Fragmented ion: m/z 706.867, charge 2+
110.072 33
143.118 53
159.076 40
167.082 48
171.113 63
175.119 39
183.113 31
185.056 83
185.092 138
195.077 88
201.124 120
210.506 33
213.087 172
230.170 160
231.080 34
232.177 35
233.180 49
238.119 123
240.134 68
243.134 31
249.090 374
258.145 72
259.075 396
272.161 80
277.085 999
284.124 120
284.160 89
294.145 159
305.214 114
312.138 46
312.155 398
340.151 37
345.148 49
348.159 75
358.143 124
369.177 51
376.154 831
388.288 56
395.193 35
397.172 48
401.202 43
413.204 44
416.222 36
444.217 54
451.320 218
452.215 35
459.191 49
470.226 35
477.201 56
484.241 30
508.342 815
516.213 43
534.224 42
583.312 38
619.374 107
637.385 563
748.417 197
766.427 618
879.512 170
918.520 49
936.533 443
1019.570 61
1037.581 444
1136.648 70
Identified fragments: 143.118 internal GL-CO, 159.076 internal TG, 171.113 internal GL, 183.113 internal VT-H2O, 201.124 internal VT, 213.087 b2-CH4SO, 240.134 internal VTG-H2O, 243.134 internal LE, 249.090 a2, 258.145 internal VTG, 259.075 b2-H2O, 272.161 internal TGL, 277.085 b2, 305.214 tag ion, 312.155 b3-CH4SO, 348.159 a3, 358.143 b3-H2O, 376.154 b3, 401.202 internal TGLE, 413.204 b4-CH4SO, 451.320 y1, 459.191 b4-H2O, 470.226 b5-CH4SO, 477.201 b4, 508.342 y2, 516.213 b5-H2O, 534.224 b5, 583.312 b6-CH4SO, 619.374 y3-H2O, 637.385 y3, 748.417 y4-H2O, 766.427 y4, 879.512 y5, 918.520 y6-H2O, 936.533 y6, 1019.570 y7-H2O, 1037.581 y7, 1136.648 y8
Ranking:
1. M[Oxidation]EVTGLEEGK[TMTpro] - 0.99
Mods: oxidation on M1 and a TMTpro tag on K10
Calculated monoisotopic mass: 1411.7189 Da
Intensity explained: 83%
Cleavages seen: 8 of 9
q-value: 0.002
Protein's organism: Homo sapiens
Neutral mass: 1411.719 Da

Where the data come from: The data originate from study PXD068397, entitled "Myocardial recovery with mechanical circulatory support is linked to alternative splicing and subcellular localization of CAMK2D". Organism of origin: Homo sapiens. Digest: trypsin. MS used: Q Exactive HF-X. Processing: isotope clusters collapsed and converted to charge 1; other peaks left as measured.